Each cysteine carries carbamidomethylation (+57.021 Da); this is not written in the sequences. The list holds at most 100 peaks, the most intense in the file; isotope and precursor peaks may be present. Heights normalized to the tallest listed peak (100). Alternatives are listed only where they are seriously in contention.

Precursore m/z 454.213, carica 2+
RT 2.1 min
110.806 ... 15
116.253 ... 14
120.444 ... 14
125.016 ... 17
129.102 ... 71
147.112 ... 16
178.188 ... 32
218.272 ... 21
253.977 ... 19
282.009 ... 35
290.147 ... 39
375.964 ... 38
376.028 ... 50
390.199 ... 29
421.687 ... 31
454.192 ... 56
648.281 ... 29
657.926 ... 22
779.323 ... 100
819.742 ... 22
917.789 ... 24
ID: KMEENEK - 95%
Formula: C36H62N10O15S
Monoisotopic mass: 906.4117 Da
Share of listed intensity explained: 35%
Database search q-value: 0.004
Precursor neutral mass: 906.411 Da
Residues whose order the peaks leave open: N5-E6
Labelled peaks:
779.32 → y6
129.10 → y1-H2O
648.28 → y5
390.20 → y3
147.11 → y1

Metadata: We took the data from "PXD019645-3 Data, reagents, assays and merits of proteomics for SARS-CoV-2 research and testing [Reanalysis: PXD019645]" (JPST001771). Sample details: material: cells. The digestion used trypsin. Mass spectrometer used: Orbitrap Fusion Lumos.